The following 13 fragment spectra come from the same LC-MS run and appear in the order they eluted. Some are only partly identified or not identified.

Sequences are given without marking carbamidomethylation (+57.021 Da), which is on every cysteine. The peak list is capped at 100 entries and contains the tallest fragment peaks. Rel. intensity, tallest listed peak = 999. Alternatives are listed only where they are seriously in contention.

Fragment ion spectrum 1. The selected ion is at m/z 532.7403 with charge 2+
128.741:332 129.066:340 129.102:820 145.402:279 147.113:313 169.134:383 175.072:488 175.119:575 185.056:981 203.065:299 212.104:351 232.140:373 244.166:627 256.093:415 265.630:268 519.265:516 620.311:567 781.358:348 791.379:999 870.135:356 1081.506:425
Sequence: DSAGNTWTGR
Estimated confidence: 0.99
Precursor mass error: -2.1 ppm; Source protein: Histone-like nucleoid-structuring protein HNS-like: transcriptional regulator (stpA, Q1LH27)
Assignments:
129.07 internal-AG
175.07 a2
175.12 y1
185.06 b2-18
203.07 b2
232.14 y2
256.09 b3-18
519.27 y4
620.31 y5
791.38 y7

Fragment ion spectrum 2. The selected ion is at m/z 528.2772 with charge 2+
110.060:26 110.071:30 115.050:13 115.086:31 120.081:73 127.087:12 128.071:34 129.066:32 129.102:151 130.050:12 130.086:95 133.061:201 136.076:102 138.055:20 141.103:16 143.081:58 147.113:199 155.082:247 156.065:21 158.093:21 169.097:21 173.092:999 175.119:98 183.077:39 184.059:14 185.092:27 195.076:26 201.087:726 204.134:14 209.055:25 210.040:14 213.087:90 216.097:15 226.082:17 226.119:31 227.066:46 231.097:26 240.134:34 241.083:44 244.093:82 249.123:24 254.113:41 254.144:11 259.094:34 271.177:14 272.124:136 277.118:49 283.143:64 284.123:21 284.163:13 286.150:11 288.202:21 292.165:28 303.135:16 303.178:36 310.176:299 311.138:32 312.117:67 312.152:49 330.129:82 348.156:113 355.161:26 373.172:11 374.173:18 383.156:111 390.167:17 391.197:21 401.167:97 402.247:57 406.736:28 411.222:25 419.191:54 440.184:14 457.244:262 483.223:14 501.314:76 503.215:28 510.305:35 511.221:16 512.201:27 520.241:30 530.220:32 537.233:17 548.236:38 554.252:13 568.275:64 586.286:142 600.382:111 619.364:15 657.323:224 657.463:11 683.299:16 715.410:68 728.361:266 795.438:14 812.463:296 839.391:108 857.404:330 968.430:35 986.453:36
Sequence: DQPDVVVGAR
Estimated confidence: 0.90
Precursor mass error: -0.8 ppm; Source protein: Glutamine--fructose-6-phosphate aminotransferase [isomerizing] (glmS, Q1LS03)
Assignments:
158.09 y1-17
175.12 y1
216.10 a2
226.08 b2-18
227.07 b2-17
244.09 b2
286.15 y3-17
303.18 y3
402.25 y4
406.74 y8(2+)
501.31 y5
537.23 b5-18
600.38 y6
715.41 y7
795.44 y8-17
812.46 y8
Probably co-isolated: AEEAAEFYK [z=2] - y1 147.11, b2 201.09, y2 310.18, b3 330.13, b4 401.17, y3 457.24, y4 586.29, y5 657.32, y6 728.36, y7 857.40, y8 986.45

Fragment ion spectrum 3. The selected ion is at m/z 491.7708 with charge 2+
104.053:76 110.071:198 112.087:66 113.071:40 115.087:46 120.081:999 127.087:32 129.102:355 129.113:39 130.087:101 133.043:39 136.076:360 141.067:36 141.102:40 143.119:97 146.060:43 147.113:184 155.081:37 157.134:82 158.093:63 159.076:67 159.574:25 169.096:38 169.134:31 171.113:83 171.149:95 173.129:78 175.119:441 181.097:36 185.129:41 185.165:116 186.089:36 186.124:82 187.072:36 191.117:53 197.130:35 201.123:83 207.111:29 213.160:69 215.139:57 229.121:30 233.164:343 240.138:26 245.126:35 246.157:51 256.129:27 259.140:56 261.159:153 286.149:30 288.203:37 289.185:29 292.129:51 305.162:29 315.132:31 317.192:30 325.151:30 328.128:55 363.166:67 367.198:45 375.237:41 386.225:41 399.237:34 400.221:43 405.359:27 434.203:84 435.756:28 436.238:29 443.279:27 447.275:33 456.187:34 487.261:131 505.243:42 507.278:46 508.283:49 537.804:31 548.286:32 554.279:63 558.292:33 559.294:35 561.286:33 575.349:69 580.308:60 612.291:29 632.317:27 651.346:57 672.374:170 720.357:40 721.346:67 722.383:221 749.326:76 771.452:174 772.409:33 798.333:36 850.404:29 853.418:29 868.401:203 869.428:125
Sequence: LFAAYQAAK
Estimated confidence: 0.98
Precursor mass error: -1.3 ppm; Source protein: D-amino-acid transaminase, aminotransferase class IV ( D-alanine transaminase) (dat, Q1LL48)
Assignments:
120.08 imm(F)
129.10 y1-18
130.09 y1-17
136.08 imm(Y)
147.11 y1
201.12 y2-17
233.16 a2
261.16 b2
289.19 y3
363.17 internal-AYQ
399.24 y4-18
400.22 y4-17
434.20 internal-AAYQ
548.29 b5-18
580.31 y5
651.35 y6
722.38 y7

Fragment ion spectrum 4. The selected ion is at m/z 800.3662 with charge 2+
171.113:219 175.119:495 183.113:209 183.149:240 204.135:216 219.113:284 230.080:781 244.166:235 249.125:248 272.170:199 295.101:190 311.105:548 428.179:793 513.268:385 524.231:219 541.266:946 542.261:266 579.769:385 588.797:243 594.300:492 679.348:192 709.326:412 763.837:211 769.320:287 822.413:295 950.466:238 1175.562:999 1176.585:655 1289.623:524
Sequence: YM[Oxidation]NPQQLDQYQR
Estimated confidence: 0.99
Precursor mass error: +1.9 ppm; Source protein: Extra-cytoplasmic Solute Receptor (bug, Q1LLH4)
Assignments:
175.12 y1
311.11 b2
594.30 y4
709.33 y5
822.41 y6
950.47 y7
1289.62 y10

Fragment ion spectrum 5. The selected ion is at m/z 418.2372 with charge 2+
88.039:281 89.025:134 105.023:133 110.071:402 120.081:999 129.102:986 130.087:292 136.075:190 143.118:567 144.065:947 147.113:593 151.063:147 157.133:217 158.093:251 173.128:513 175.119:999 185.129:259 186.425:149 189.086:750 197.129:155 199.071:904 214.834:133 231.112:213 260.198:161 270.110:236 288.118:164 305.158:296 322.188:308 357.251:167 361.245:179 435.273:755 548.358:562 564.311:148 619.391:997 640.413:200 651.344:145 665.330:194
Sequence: DTALIFR
Estimated confidence: 0.98
Precursor mass error: -0.1 ppm; Source protein: 2-nitropropane dioxygenase, NPD (Rmet_5434, Q1LC33)
Assignments:
88.04 a1
120.08 imm(F)
157.13 internal-AL-28
158.09 y1-17
175.12 y1
185.13 internal-AL
189.09 a2
199.07 b2-18
270.11 b3-18
288.12 b3
305.16 y2-17
322.19 y2
435.27 y3
548.36 y4
619.39 y5

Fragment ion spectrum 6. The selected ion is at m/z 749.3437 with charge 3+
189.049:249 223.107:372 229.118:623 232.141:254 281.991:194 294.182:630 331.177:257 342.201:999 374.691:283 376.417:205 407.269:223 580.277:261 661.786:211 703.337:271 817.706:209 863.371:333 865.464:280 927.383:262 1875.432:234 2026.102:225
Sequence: ADGVMILGPGTGDQACGEIGDGR
Estimated confidence: 0.60
Assignments:
232.14 y2
703.34 y7
863.37 y8

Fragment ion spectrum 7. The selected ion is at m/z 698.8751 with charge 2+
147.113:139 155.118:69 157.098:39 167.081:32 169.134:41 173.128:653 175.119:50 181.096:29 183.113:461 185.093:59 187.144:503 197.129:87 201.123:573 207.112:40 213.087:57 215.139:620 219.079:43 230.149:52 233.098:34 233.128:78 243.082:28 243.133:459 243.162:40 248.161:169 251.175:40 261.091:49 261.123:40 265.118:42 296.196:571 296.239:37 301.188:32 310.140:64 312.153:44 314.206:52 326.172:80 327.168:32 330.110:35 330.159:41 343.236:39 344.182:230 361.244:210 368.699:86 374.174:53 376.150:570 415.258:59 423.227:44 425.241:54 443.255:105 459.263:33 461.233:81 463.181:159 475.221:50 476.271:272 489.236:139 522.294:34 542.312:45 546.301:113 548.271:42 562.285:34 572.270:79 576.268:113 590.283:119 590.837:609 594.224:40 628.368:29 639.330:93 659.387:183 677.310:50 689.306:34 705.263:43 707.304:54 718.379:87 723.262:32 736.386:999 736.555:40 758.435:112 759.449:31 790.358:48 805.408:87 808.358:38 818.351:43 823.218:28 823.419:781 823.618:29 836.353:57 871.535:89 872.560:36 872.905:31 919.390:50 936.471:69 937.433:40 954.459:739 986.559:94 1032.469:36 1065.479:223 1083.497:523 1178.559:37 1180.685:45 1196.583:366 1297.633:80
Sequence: DTPPDLVLSGINR
Estimated confidence: 0.90
Precursor mass error: -0.1 ppm; Source protein: 5'-nucleotidase SurE (surE, Q1LG39)
Assignments:
175.12 y1
459.26 y4
542.31 y10(2+)
546.30 y5
590.84 y11(2+)
659.39 y6
871.54 y8
986.56 y9
1180.69 y11
Probably co-isolated: VTLEMSPYDLTK [z=2] - y1 147.11, b2 201.12, y2 248.16, b3 314.21, y3 361.24, y4 476.27, y6 736.39, y7 823.42, y8 954.46, y9 1083.50, y10 1196.58, y11 1297.63

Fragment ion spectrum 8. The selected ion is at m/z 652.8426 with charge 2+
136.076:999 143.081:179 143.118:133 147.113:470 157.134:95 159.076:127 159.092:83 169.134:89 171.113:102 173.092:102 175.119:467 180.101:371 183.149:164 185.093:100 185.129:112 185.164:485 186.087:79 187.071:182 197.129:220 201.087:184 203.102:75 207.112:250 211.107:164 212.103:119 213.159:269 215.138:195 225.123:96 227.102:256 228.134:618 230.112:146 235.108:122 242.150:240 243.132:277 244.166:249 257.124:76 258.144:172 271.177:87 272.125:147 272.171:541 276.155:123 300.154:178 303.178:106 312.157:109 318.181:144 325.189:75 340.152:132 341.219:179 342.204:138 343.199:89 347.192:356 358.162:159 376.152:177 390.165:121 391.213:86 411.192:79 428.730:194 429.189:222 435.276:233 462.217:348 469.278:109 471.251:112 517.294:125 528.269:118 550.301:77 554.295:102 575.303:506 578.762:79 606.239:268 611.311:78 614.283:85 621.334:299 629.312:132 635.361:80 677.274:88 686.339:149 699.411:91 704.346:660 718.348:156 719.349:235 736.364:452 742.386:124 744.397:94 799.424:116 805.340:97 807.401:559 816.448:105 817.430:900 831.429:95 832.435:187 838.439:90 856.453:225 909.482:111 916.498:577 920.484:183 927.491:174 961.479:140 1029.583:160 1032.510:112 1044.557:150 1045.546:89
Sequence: LM[Oxidation]DLEAVLDAAK
Estimated confidence: 0.90
Precursor mass error: +1.0 ppm; Source protein: Biotin synthase (bioB, Q1LS73)
Assignments:
147.11 y1
197.13 b2-64
271.18 y3-18
312.16 b3-64
376.15 b3
517.29 y5
799.42 y8-17
816.45 y8
1044.56 y10
Probably co-isolated: VQLQTTQGAIVIELDAEK [z=3] - b2 228.13, y2 276.16, b3 341.22, y3 347.19, y4 462.22, b4 469.28, y5 575.30, y6 704.35, y7 817.43, b8 856.45, y8 916.50, b9 927.49, y9 1029.58

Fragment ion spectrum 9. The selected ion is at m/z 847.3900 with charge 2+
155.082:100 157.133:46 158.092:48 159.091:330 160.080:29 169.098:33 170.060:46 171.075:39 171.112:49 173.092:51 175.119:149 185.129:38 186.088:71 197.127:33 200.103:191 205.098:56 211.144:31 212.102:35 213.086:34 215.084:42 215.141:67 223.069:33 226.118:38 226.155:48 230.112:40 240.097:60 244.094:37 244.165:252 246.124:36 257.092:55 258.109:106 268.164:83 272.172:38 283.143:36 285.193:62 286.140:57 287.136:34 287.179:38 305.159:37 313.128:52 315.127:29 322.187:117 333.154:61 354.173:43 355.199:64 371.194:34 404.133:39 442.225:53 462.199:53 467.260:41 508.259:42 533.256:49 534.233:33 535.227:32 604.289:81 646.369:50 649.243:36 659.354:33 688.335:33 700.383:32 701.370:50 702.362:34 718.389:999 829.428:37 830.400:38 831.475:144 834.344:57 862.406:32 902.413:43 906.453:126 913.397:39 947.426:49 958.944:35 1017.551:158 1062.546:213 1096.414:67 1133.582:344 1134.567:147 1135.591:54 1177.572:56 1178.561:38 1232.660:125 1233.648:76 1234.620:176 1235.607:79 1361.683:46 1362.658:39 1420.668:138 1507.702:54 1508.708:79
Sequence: WSGEGCWIPLGEFR
Estimated confidence: 0.99
Precursor mass error: -3.8 ppm; Source protein: DUF3830 family protein (Rmet_1938, Q1LM09)
Assignments:
158.09 y1-17
159.09 imm(W)
175.12 y1
244.09 internal-GEG
246.12 a2
268.16 internal-PLG
305.16 y2-17
313.13 b3-18
322.19 y2
508.26 y4
700.38 y6-18
701.37 y6-17
718.39 y6
831.48 y7
1017.55 y8
1177.57 y9
1234.62 y10
1420.67 y12
1507.70 y13
1508.71 y13 isotope

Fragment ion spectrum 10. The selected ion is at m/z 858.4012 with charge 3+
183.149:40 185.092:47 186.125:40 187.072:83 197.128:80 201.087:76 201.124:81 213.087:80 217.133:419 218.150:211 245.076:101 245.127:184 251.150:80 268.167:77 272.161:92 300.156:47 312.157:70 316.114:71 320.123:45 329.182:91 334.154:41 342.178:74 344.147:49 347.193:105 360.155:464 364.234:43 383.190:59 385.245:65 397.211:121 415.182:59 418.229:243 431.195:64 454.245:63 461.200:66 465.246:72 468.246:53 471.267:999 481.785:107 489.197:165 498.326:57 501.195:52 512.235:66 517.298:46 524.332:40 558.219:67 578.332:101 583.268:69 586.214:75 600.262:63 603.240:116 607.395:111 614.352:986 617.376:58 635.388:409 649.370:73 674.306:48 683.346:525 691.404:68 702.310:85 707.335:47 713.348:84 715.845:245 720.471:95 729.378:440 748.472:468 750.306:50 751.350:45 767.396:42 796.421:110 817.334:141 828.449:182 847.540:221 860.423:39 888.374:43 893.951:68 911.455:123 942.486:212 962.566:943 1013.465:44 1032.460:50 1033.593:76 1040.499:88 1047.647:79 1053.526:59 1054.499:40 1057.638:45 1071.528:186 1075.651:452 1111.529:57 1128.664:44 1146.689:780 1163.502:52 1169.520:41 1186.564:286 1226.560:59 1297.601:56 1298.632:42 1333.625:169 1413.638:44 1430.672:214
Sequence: LDDAQAVFGDMLADAEDIPDPAQR
Estimated confidence: 0.99
Precursor mass error: +2.6 ppm; Source protein: Tetratricopeptide TPR_2 repeat protein (Rmet_0292, Q1LRP8)
Assignments:
201.12 a2
342.18 y6(2+)
344.15 b3
415.18 b4
454.25 y4-17
471.27 y4
512.24 y9-17(2+)
683.35 y6
713.35 b7
796.42 y7
860.42 b8
911.46 y8
1032.46 b10
1040.50 y9
1111.53 y10
1163.50 b11
1226.56 y11
1297.60 y12

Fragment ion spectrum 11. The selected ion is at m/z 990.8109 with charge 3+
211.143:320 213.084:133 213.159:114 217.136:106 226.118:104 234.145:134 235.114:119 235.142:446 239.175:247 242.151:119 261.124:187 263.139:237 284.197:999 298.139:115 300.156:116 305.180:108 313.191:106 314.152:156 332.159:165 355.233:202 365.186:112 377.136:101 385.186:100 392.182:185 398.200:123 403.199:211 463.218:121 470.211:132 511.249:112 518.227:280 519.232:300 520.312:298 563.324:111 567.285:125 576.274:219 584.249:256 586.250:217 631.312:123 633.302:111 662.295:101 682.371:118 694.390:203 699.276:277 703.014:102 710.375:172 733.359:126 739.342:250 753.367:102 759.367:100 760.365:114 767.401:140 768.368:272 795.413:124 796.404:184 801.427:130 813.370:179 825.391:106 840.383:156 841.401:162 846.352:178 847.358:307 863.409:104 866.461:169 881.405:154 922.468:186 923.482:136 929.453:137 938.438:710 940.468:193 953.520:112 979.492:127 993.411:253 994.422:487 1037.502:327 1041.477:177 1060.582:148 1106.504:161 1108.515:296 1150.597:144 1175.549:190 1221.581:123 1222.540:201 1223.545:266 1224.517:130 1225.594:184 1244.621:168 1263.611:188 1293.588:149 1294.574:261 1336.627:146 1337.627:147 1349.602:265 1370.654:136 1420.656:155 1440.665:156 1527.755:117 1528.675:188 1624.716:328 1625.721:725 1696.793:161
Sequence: NHLVVM[Oxidation]PDADLDQAVDALVGAAYGSAGER
Estimated confidence: 0.90
Precursor mass error: -2.7 ppm; Source protein: methylmalonate-semialdehyde dehydrogenase (CoA acylating) (mmsA, Q1LRY4)
Assignments:
365.19 b3
563.32 b5
567.29 y12-17(2+)
576.27 y6
682.37 a6
710.38 b6
739.34 y7
759.37 b14-18(2+)
768.37 b14(2+)
863.41 y9-18
881.41 y9
922.47 b8
938.44 y10
1037.50 y11
1108.52 b10
1150.60 y12
1221.58 b11
1336.63 b12
1337.63 b12 isotope

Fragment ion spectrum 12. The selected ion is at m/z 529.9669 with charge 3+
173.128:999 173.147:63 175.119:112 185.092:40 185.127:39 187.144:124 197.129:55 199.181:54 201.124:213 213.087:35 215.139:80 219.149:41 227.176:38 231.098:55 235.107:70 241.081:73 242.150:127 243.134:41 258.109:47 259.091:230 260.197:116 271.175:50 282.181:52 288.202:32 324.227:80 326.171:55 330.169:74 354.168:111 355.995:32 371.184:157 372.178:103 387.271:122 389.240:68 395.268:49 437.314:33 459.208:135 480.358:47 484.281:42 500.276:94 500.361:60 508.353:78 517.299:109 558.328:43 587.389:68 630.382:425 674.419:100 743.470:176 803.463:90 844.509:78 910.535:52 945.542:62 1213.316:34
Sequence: SIEEIATTILQEIK
Estimated confidence: 0.99
Precursor mass error: +1.4 ppm; Source protein: Putative phosphoenolpyruvate synthase regulatory protein (Rmet_1452, Q1LNE1)
Assignments:
173.13 a2
185.13 internal-IA
187.14 internal-TI-28
197.13 internal-TI-18
199.18 internal-IL-28
201.12 b2
215.14 internal-TI
227.18 internal-IL
231.10 internal-EE-28
241.08 internal-EE-18
242.15 internal-LQ
243.13 internal-IE
258.11 internal-QE
259.09 internal-EE
260.20 y2
330.17 b3
354.17 internal-IEE-18
372.18 internal-IEE
389.24 y3
459.21 b4
484.28 internal-ILQE
500.28 y4-17
517.30 y4
630.38 y5
743.47 y6
844.51 y7
Probably co-isolated: APLLIYLESSLVIR [z=3] - y1 175.12, b3 282.18, y2 288.20, y3 387.27, b4 395.27, b5 508.35, y5 587.39, y6 674.42, y7 803.46

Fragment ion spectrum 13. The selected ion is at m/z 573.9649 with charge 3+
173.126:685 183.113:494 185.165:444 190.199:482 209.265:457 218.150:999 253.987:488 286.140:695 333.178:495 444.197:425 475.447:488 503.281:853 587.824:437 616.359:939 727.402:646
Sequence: FDESIDVAVQLGIDAK
Estimated confidence: 0.90
Precursor mass error: +0.1 ppm; Source protein: Large ribosomal subunit protein uL1 (rplA, Q1LI17)
Assignments:
218.15 y2
286.14 internal-DVA
333.18 y3
503.28 y5
616.36 y6
727.40 y7-17

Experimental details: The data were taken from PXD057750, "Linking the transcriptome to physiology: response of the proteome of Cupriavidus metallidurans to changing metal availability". The material is from Cupriavidus metallidurans CH34. Conditions of this sample: medium: Tris-buffered mineral salt medium with sodium gluconate. Proteins were proteolysed with trypsin. Mass spectrometer: Orbitrap Exploris 480. Fragmentation method: HCD.